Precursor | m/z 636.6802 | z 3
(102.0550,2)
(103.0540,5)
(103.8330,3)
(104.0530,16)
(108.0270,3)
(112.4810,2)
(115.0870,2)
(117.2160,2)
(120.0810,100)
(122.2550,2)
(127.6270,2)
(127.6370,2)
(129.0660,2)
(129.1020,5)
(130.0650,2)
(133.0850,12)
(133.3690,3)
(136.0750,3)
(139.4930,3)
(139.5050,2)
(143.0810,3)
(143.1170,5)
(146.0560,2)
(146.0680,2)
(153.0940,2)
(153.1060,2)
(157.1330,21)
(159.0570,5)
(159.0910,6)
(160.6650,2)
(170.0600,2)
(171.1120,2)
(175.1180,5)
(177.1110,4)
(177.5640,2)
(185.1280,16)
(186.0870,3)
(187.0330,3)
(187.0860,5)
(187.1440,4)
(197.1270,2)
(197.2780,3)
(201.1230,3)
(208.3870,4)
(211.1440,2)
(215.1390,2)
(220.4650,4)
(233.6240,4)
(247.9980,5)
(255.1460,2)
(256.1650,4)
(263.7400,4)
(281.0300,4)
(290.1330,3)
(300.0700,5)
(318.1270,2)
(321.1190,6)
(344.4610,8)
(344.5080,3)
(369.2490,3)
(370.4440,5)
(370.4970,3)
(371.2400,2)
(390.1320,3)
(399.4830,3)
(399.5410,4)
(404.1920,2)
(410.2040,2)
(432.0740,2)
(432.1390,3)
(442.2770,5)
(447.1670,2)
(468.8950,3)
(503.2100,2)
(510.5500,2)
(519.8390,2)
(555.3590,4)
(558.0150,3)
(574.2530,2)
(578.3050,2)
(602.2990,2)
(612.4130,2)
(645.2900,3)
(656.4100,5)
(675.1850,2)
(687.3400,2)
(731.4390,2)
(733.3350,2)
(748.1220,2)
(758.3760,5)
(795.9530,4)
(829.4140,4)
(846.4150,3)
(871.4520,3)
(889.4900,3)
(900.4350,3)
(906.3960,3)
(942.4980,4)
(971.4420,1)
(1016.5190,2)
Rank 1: MWEFFERLITIAVPR (98%)
Precursor error: +3.1 ppm | Bond coverage: 8 of 14 | Observed mass: 1907.019 Da | Order not shown by the fragments: M1-W2, F4-E6, R7-I9, V13-P14
Fragment matches: 102.06 -> immonium E; 104.05 -> immonium M; 120.08 -> immonium F; 159.09 -> immonium W; 175.12 -> y1; 255.15 -> y2-NH3; 290.13 -> a2; 318.13 -> b2; 371.24 -> y3; 442.28 -> y4; 447.17 -> b3; 519.84 -> y9²⁺; 555.36 -> y5; 656.41 -> y6; 731.44 -> y12²⁺; 795.95 -> y13²⁺

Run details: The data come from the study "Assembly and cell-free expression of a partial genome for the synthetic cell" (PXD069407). The proteins underwent trypsin digestion. Instrument for these spectra: Q Exactive.